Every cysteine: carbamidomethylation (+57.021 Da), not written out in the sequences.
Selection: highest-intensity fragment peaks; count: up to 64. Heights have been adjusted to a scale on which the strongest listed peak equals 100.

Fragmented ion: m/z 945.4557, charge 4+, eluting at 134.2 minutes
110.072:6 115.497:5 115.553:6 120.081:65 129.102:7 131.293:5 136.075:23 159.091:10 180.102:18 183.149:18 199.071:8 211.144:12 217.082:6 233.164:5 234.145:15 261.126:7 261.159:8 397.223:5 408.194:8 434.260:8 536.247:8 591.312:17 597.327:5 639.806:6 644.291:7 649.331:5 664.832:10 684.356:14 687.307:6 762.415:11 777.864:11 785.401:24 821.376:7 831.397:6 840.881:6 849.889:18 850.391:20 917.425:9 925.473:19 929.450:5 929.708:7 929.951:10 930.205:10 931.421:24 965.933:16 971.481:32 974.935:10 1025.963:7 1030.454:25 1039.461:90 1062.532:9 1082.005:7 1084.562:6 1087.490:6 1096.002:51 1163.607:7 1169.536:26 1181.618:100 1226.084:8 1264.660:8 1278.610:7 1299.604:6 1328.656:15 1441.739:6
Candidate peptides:
* TRYDILYHTDFESGYSEIFLM(ox)PLWTSYTVSK, 0.99
Theoretical neutral mass: 3777.7913 Da; Precursor mass error: +0.6 ppm; Intensity explained: 91%; Backbone bonds with an ion: 23 of 30; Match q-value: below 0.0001; Source protein: Autotaxin (ENPP2, Q13822); Taxon: Homo sapiens; Order not shown by the fragments: T1-D4, T9-D10, F11-E12, T28-V29, S30-K31
Assigned peaks: 234.145 y2, 434.260 y4, 597.327 y5, 684.356 y6, 785.401 y7, 971.481 y8, 1084.562 y9, 1181.618 y10, 591.312 y10++, 1328.656 y11, 664.832 y11++, 1441.739 y12, 536.247 b4, 649.331 b5, 762.415 b6, 925.473 b7, 1062.532 b8, 1278.610 b10, 639.806 b10++, 777.864 b12++, 821.376 b13++, 849.889 b14++, 931.421 b15++, 974.935 b16++, 1039.461 b17++, 1096.002 b18++, 1169.536 b19++, 1226.084 b20++, 1299.604 b21++, 129.102 y1-H2O, 1264.660 y11-CH4SO, 840.881 b14-H2O++, 965.933 b16-H2O++, 1030.454 b17-H2O++, 1087.490 b18-NH3++, 929.450 parent-CH4SO++++, 183.149 internal PL-CO, 199.071 internal TD-H2O, 211.144 internal PL, 217.082 internal TD, 233.164 internal IF-CO, 261.126 internal LM(ox), 261.159 internal IF, 397.223 internal PLW, 408.194 internal FLM(ox), 110.072 H immonium, 120.081 F immonium, 136.075 Y immonium, 159.091 W immonium, 850.391 b14++ M+1, 929.708 parent-CH4SO++++ M+1, 929.951 parent-CH4SO++++ M+2, 930.205 parent-CH4SO++++ M+3

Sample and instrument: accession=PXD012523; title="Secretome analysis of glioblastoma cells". Sample species: Homo sapiens. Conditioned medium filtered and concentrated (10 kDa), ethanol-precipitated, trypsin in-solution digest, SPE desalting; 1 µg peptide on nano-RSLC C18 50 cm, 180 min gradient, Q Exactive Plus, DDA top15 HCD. Enzymatic digestion was performed using trypsin. Ion dissociation was performed by HCD.